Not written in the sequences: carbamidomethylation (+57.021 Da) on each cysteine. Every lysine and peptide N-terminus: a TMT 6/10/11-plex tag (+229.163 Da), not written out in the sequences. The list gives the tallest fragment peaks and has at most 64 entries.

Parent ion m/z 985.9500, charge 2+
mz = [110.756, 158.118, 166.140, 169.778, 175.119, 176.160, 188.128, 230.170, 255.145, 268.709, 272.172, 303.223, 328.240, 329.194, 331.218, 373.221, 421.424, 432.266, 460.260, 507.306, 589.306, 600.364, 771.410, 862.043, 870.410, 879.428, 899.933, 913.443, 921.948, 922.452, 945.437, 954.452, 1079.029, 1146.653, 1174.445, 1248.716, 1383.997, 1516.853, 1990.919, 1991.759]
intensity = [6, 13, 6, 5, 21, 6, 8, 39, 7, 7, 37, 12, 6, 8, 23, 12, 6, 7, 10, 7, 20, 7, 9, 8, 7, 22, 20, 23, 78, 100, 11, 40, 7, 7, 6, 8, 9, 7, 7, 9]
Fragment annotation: 175.119 -> y1; 272.172 -> y2; 373.221 -> y3; 331.218 -> b1; 460.260 -> b2; 589.306 -> b3; 255.145 -> y2-NH3; 771.410 -> b5-CH4SO; 303.223 -> a1; 432.266 -> a2; 230.170 -> intact tag
Best candidate: TEEM[+15.9949]VQTEEM[+15.9949]ETPR - 90%
Precursor error: +2.2 ppm | Cleavages seen: 6 of 13 | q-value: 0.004 | Organism: Mus musculus | Neutral mass: 1969.885 Da | Residues the ladder does not order: M4-E11

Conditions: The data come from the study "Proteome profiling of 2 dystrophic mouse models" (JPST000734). Sampled organism(s): Mus musculus. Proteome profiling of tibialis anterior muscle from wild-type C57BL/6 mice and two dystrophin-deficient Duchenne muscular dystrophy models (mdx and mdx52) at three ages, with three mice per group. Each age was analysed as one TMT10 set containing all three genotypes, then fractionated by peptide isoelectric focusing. Experimental condition: strain: C57BL/6 background; material: tibialis anterior muscle; health: mixed: healthy and Duchenne muscular dystrophy models; multiplexed genotypes: wild type, mdx, mdx52 (3 mice each); fraction: IEF fraction 15. The digestion used trypsin. Spectra were acquired by HCD fragmentation; the instrument was Q Exactive.